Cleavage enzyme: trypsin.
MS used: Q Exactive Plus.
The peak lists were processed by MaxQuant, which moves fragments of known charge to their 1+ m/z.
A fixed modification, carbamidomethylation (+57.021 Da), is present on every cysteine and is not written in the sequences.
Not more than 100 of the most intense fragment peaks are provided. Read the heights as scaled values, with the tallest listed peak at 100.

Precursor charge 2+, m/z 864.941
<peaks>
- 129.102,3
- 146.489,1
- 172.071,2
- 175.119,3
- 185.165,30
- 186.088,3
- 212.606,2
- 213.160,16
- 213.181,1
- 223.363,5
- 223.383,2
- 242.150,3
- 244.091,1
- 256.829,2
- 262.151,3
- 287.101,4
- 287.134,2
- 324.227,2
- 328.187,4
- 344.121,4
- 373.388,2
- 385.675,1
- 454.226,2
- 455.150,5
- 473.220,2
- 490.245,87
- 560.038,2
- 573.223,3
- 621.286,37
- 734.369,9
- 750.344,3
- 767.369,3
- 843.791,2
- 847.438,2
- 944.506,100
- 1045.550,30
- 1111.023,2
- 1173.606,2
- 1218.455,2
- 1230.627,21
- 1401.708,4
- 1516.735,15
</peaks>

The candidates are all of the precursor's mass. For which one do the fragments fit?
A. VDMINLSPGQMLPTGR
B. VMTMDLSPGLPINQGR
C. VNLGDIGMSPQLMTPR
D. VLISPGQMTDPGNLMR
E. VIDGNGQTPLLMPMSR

E, peptide VIDGNGQTPLLMPMSR. Matched b and y ions by option: 1 for A, 1 for B, 2 for C, 3 for D and 13 for E.

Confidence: 99%
Marked peaks: 175.119 y1; 262.151 y2; 490.245 y4; 621.286 y5; 734.369 y6; 944.506 y8; 1045.550 y9; 1173.606 y10; 1230.627 y11; 1401.708 y13; 1516.735 y14; 213.160 b2; 328.187 b3; 473.220 y4-NH3; 750.344 y14-NH3++; 767.369 b8-H2O; 185.165 a2; 172.071 internal-GN; 186.088 internal-GQ; 287.101 internal-DGN; 287.134 internal-GQT; 324.227 internal-PLL; 344.121 internal-DGNG